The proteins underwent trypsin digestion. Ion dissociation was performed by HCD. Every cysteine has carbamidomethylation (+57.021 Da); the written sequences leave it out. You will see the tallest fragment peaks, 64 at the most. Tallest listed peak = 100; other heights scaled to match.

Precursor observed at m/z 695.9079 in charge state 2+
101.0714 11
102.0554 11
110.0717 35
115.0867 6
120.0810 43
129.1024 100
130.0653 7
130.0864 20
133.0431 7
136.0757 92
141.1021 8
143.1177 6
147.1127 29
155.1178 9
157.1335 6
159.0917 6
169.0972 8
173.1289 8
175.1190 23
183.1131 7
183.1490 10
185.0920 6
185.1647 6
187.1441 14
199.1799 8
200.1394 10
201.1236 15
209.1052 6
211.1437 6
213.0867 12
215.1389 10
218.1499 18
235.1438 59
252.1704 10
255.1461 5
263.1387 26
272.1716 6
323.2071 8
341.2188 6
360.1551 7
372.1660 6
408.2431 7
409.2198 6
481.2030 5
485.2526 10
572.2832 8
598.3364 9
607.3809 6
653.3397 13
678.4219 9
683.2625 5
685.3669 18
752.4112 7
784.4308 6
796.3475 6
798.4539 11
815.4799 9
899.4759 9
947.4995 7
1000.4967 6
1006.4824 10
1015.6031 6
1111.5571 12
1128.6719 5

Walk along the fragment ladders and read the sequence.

Taking the precursor at m/z 695.9079 with its charge of 2+, we get a neutral mass of 1389.801 Da.

y series, reading in from the C-terminus, initial value water plus a proton (19.018):
y1 147.1127: +128.0949 = K
y2 218.1499: +71.0372 = A
y? 607.3809: +389.2310 = a gap (residues unknown)
y? 678.4219: +71.0410 = A
y? 815.4799: +137.0580 = H
y? 1015.6031: +200.1232 = a gap that may be L/I + S, or T + V (this step gives no order)
y? 1128.6719: +113.0688 = L/I
From the last y ion to the intact peptide (MH+): 262.14 = a gap that may be V + Y (this step gives no order)

The b series goes from the N-terminus, and its starting value is a proton (1.007):
b2 263.1387: +262.1314 = a gap that may be V + Y (this step gives no order)
b? 784.4308: +521.2921 = a gap (residues unknown)
b? 947.4995: +163.0687 = Y

From b 947.4995, y 218.1499 and the neutral mass: 226.17 = a gap consistent with L/I + L/I

Result: <262.1314>L<200.1232>HAY<226.17>AK, incomplete where a mass is shown. I and L are not distinguished.

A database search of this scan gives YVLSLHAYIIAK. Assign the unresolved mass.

YV weighs 262.132, for the gap of 262.1314.
SL weighs 200.116, for the gap of 200.1232.
II weighs 226.168, for the gap of 226.17.
Peptide mass: 1389.802 Da (calculated).

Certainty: 99%
Peak annotations: y1-H2O = 129.1024, imm. Y = 136.0757, a2 = 235.1438, imm. H = 110.0717, y1 = 147.1127, b2 = 263.1387, y1-NH3 = 130.0864, y2 = 218.1499, y2-NH3 = 201.1236, y7-NH3 = 798.4539, int(LHAY) = 485.2526, y2-H2O = 200.1394, y7 = 815.4799, y6 = 678.4219, b8 = 947.4995, y7++ = 408.2431, b7 = 784.4308, y9 = 1015.6031, int(HAY) = 372.1660, y5 = 607.3809, int(SLHA) = 409.2198, int(HA) = 209.1052, y10 = 1128.6719